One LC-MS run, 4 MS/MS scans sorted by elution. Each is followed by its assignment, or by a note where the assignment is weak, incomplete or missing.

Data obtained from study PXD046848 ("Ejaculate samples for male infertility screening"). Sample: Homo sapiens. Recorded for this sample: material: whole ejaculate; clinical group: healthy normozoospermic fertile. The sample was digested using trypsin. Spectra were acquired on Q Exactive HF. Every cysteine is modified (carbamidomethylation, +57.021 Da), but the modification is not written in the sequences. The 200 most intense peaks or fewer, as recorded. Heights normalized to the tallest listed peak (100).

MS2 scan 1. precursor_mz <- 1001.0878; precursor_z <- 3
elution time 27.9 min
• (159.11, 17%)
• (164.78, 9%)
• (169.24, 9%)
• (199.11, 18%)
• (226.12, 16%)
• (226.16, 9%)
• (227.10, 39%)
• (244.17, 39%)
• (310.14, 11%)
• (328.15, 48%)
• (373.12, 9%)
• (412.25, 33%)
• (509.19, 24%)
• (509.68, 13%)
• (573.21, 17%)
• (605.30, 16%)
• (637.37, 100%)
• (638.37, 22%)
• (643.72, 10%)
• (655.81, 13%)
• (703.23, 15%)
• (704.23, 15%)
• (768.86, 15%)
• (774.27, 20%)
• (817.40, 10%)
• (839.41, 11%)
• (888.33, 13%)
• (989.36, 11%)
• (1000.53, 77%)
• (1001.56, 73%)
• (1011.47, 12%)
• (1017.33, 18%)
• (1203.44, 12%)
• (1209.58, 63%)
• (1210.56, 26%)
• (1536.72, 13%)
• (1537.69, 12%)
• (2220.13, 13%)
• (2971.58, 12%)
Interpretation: SVPCDSNEANEMMPETPTGDSDPQPAPK (prob. 0.90)
Mods: only the fixed ones | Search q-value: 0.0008 | Source protein: Sperm protein associated with the nucleus on the X chromosome A (SPANXA1, Q9NS26) | Measured neutral mass: 3000.242 Da
Fragment ions:
a2	159.11
int TP	199.11
int PQ	226.12
y2-H2O	226.16
int PE	227.10
y2	244.17
int PCD	373.12
y4	412.25
int PTGDSD	573.21
y12++	605.30
y6	637.37
y6 isotope	638.37
y13++	655.81
y15++	768.86
y10	1011.47
b11	1203.44
y12	1209.58
y15	1536.72

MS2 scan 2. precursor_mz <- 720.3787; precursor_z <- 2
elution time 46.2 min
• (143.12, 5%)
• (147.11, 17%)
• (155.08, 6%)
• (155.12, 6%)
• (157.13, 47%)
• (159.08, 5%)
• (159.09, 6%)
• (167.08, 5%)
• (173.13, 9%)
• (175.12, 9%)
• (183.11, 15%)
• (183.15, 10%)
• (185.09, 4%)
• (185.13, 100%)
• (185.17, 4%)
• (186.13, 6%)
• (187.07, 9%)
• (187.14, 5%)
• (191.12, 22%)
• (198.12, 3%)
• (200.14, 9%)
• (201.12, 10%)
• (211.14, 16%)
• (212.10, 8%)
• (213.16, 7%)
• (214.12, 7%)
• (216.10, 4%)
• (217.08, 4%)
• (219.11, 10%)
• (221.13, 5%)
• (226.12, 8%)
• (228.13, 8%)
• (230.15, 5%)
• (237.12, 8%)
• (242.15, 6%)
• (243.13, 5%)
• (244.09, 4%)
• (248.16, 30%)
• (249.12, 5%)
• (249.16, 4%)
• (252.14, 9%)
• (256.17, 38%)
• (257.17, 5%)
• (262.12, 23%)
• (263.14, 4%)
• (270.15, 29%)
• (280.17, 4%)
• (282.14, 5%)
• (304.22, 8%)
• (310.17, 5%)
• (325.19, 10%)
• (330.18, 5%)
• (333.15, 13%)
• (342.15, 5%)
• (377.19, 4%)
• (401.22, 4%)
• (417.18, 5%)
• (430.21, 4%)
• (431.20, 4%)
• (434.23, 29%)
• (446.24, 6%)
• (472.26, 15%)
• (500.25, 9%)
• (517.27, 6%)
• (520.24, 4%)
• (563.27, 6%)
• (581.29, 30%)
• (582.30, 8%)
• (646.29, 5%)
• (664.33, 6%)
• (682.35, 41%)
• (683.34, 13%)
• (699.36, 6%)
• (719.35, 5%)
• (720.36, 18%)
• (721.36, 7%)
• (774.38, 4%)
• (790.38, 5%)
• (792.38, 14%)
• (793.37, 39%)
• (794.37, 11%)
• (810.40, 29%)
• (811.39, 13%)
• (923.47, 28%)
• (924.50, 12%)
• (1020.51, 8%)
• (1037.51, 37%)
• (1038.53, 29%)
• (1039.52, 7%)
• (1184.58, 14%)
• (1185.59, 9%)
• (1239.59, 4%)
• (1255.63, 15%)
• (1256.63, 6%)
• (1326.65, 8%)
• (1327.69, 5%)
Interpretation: IAAFNIQTFGETK (prob. 0.99)
Mods: none | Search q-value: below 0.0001 | Source protein: Deoxyribonuclease-1 (DNASE1, P24855) | Measured neutral mass: 1438.743 Da
Fragment ions:
y1	147.11
a2	157.13
int GE-CO	159.08
b2	185.13
b2 isotope	186.13
int GE	187.07
int AF-CO	191.12
int NI-CO	200.14
int AF	219.11
int TF-CO	221.13
int NI	228.13
y2-H2O	230.15
int IQ	242.15
y2	248.16
int TF	249.12
b3	256.17
b3 isotope	257.17
int FN	262.12
y6-NH3++	333.15
y4	434.23
int AFNI	446.24
b5-NH3	500.25
b5	517.27
y5	581.29
y5 isotope	582.30
y6-H2O	664.33
y6	682.35
y7-H2O	792.38
y7-NH3	793.37
y7-NH3 isotope	794.37
y7	810.40
y8	923.47
y9-NH3	1020.51
y9	1037.51
y9 isotope	1038.53
y9 2nd isotope	1039.52
y10	1184.58
y10 isotope	1185.59
y11	1255.63
y11 isotope	1256.63
y12	1326.65

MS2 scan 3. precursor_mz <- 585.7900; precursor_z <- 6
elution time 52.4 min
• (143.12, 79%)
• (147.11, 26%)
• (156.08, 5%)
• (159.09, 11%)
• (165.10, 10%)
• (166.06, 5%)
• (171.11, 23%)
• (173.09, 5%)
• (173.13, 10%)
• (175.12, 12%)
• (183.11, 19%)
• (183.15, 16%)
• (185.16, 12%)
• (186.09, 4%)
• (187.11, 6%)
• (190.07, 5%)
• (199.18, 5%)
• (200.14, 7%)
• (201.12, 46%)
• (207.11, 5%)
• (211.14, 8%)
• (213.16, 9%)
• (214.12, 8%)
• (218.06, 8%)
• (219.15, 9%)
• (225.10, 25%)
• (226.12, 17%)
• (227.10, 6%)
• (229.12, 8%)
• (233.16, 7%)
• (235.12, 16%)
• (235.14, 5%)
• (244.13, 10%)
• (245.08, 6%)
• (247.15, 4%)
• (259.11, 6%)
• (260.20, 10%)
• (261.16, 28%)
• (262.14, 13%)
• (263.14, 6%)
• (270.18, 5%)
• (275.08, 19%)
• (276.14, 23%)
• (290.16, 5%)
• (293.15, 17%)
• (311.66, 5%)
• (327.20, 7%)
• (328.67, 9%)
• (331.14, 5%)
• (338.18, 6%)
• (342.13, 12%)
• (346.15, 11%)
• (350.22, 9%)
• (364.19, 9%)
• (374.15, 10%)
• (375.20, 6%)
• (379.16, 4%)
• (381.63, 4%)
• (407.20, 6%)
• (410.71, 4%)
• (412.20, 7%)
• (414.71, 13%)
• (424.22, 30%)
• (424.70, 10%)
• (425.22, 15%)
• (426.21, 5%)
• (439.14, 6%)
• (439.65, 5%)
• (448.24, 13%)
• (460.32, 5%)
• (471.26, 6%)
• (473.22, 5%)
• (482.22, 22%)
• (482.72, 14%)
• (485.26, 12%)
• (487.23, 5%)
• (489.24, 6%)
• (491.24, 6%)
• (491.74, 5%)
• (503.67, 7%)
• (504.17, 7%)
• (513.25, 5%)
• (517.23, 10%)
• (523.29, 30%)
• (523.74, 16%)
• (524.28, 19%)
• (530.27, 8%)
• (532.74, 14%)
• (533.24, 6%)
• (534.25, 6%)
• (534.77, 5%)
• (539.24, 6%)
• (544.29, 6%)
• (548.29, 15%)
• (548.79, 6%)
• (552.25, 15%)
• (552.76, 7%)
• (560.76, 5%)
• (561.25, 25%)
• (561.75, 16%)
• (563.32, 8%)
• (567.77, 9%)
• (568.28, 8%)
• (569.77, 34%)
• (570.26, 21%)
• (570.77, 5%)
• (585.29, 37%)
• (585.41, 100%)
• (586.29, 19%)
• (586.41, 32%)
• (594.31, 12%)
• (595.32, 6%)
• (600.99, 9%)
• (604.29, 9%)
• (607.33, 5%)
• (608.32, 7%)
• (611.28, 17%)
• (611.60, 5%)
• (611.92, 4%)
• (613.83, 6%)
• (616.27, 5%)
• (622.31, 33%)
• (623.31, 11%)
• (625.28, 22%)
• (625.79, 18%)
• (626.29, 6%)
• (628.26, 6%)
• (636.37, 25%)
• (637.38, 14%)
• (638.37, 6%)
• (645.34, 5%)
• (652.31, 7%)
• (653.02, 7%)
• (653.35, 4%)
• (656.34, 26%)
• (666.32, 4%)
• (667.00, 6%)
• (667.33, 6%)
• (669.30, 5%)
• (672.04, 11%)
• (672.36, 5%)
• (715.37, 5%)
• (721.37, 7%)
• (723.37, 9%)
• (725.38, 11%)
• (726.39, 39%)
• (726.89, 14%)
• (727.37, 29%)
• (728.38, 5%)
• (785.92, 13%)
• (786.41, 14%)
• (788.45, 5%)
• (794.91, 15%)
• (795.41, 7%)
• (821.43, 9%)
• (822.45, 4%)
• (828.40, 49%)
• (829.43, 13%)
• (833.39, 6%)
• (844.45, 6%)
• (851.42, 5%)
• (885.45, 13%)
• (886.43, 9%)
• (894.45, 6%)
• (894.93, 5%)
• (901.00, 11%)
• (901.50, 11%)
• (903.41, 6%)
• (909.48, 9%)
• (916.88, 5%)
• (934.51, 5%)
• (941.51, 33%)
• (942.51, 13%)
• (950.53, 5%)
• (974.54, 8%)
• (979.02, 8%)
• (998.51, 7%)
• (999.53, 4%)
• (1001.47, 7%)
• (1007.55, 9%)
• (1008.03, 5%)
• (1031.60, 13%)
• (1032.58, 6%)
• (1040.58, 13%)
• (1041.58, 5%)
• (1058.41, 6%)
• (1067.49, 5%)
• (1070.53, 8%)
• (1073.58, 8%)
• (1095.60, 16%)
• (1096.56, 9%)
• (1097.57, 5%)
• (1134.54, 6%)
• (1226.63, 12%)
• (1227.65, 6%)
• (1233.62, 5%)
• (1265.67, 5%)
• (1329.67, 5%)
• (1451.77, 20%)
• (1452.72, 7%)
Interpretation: HSLFHPEDTGQVFQVSHSFPHPLYDM[Oxidation]SLLK (prob. 0.90)
Mods: oxidation on M26 | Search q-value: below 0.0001 | Source protein: Prostate-specific antigen (KLK3, P07288) | Measured neutral mass: 3508.696 Da
Fragment ions:
y1	147.11
b2	225.10
y2	260.20
b5++	311.66
b3	338.18
int PED	342.13
int QVF	375.20
b7++	424.70
y4	460.32
b8-H2O++	473.22
b8++	482.22
b8++ isotope	482.72
b4	485.26
int PLYD	489.24
b9-H2O++	523.74
b9++	532.74
b9++ isotope	533.24
y9++	548.29
b10-H2O++	552.25
b10-H2O++ isotope	552.76
b10++	561.25
b10++ isotope	561.75
b5-H2O	604.29
y10-NH3++	608.32
b11-H2O++	616.27
b5	622.31
b5 isotope	623.31
b11++	625.28
b11++ isotope	625.79
b11++ 2nd isotope	626.29
y11-H2O++	656.34
b12-NH3++	666.32
y18+++	721.37
y7	885.45
y15++	894.45
y8	998.51
y9	1095.60
y11	1329.67

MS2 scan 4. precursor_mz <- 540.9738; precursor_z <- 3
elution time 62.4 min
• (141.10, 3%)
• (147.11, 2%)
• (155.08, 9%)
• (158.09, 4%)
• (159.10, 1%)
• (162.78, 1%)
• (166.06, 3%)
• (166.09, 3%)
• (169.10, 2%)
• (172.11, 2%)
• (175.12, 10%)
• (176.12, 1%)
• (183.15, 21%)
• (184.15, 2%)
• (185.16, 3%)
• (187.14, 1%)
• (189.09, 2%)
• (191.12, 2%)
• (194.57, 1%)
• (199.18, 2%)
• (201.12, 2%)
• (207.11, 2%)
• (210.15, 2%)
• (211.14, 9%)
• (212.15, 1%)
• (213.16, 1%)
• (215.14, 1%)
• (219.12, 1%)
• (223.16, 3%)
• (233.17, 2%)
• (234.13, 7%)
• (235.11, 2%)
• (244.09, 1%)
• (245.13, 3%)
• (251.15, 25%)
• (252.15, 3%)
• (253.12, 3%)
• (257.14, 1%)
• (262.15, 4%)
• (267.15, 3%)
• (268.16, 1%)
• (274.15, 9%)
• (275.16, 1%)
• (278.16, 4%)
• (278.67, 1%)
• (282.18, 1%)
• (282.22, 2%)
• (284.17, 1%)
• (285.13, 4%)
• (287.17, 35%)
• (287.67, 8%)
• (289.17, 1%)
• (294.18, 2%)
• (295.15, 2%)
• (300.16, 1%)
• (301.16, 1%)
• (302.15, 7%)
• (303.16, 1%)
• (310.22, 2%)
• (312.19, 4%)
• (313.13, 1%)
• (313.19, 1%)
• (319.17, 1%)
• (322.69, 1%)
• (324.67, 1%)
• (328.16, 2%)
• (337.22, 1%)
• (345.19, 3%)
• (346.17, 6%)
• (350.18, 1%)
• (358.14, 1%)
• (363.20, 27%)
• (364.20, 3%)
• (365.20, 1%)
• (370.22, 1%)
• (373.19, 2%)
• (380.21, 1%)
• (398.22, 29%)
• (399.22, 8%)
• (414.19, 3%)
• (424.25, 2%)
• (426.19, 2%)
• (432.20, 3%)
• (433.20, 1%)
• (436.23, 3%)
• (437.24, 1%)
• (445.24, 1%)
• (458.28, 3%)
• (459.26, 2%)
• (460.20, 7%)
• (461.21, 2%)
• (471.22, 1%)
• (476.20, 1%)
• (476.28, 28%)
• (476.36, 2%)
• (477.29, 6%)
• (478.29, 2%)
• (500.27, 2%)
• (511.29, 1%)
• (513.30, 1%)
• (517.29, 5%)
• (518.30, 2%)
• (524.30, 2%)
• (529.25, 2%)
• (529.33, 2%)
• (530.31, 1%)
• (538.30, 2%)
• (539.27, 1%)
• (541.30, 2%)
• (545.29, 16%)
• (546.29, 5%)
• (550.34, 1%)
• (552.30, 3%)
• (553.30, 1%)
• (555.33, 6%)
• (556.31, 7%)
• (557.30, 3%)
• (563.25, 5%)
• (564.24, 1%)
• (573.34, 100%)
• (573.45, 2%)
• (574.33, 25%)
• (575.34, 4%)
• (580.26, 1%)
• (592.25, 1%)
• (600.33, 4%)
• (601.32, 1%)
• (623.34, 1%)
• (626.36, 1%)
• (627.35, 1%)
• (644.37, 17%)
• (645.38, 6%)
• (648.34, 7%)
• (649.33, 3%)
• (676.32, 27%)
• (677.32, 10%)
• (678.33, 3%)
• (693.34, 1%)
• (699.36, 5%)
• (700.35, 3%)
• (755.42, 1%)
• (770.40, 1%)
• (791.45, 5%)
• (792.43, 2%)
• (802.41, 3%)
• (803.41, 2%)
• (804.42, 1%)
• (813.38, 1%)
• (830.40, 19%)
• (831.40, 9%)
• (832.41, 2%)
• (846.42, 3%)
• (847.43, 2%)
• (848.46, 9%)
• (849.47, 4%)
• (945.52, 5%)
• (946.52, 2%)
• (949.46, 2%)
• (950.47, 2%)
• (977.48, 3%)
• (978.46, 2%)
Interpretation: not identified
Measured neutral mass: 1619.900 Da